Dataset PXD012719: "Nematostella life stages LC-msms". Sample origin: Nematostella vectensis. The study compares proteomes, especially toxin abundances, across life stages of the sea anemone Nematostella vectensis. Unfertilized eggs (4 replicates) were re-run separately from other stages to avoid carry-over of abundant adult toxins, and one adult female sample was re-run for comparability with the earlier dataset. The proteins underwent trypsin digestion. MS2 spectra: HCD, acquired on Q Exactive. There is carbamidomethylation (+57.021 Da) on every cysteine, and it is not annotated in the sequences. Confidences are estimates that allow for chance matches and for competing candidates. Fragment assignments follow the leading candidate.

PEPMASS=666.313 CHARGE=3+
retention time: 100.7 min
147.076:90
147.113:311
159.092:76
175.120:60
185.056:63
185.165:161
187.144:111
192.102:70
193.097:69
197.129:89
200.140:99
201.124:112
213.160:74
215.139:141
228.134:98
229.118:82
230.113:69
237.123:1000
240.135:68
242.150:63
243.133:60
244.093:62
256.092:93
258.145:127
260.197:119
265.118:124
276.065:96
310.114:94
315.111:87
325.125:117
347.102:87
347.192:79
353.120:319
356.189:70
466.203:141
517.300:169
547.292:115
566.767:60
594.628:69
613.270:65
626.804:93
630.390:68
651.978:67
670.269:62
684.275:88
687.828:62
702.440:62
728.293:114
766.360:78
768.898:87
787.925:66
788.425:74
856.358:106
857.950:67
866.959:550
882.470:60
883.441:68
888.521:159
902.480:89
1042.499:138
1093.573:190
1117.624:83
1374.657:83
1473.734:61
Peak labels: {"y1 +K": 147.113, "y3 +AE": 347.192, "y5 +GL": 517.300, "y6 +I": 630.390, "y8 +DH": 882.470, "y9 +C": 1042.499, "y13++": 766.360, "y15+++ +HL": 594.628, "b3 +(carb)-GDH": 353.120, "b4 +L": 466.203, "b5 +F": 613.270, "b6 +D": 728.293, "b7 +Q": 856.358, "b11++": 684.275, "y2-H2O": 258.145, "y11-NH3++": 626.804, "a3": 325.125, "internal-GLA": 242.150}
Likeliest peptide: (carb)-GDHLFDQVCDHIGLAEK
How sure: 80%
Could also be: nothing close
Measured neutral mass: 1995.917 Da